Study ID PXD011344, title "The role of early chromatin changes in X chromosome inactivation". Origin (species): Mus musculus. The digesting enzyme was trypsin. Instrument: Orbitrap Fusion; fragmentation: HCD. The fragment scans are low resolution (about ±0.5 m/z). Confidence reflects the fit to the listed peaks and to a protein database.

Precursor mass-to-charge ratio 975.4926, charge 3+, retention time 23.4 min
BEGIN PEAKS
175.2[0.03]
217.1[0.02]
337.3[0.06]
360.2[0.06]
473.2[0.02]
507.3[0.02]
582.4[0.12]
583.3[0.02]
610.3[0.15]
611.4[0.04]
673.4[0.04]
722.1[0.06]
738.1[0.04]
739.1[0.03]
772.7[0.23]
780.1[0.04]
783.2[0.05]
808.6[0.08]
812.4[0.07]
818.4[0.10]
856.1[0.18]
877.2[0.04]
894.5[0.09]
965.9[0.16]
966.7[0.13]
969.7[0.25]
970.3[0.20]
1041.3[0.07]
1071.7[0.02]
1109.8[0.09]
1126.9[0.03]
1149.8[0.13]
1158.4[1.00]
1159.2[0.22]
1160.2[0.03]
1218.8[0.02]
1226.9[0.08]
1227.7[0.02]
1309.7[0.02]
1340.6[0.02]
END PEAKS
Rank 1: MIDLHPHLNTHGPPHTLQPDRASPSR 0.99
PTMs: none; Calculated monoisotopic mass: 2923.4624 Da; Mass error: -2.2 ppm; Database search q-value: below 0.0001
Annotated peaks:
175.2,y1
673.4,y6
337.3,y6++
507.3,y9++
780.1,y14++
808.6,y15++
877.2,y16++
1041.3,y19++
1109.8,y20++
1158.4,y21++
1226.9,y22++
818.4,y22+++
1340.6,y24++
894.5,y24+++
360.2,b3
473.2,b4
610.3,b5
1071.7,b9
1309.7,b11
217.1,a2
582.4,a5
772.7,y21+++ or b14-NH3++
856.1,y23+++ or b23+++
969.7,precursor-H2O+++
611.4,b5 isotope